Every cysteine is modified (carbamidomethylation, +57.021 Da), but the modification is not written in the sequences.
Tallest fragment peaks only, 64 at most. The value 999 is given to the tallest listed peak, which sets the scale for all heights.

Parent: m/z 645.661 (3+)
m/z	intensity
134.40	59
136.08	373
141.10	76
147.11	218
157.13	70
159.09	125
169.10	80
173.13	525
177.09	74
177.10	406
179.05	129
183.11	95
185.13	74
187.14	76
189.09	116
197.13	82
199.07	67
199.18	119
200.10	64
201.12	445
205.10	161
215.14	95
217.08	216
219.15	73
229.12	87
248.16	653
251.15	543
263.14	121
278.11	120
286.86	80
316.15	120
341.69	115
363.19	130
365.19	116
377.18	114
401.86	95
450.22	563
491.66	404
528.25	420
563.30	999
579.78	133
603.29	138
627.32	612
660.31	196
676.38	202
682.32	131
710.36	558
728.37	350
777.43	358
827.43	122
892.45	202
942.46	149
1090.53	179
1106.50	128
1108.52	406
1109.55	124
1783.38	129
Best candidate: LHNYVTVDTDTLLSDTK
Certainty: 99%
Mods: none; Cleavages seen: 15 of 16; Protein match: Importin-7 (IPO7, O95373); Residues: 697-713; Protein's organism: Homo sapiens; Neutral mass: 1933.961 Da; Order not shown by the fragments: L1-H2
Ion assignments: 147.11 y1, 248.16 y2, 363.19 y3, 450.22 y4, 563.30 y5, 676.38 y6, 777.43 y7, 892.45 y8, 1108.52 y10, 251.15 b2, 365.19 b3, 528.25 b4, 627.32 b5, 728.37 b6, 827.43 b7, 942.46 b8, 579.78 b10^2, 1090.53 y10-18, 710.36 b6-18, 173.13 internal VT-28, 183.11 internal VT-18, 187.14 internal TL-28, 189.09 internal DT-28, 197.13 internal TL-18, 199.07 internal DT-18, 201.12 internal VT, 215.14 internal TL, 217.08 internal DT, 263.14 internal YV, 278.11 internal NY, 316.15 internal TVD, 136.08 imm. Y

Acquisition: The biological source of the sample is Homo sapiens. These are HCD spectra.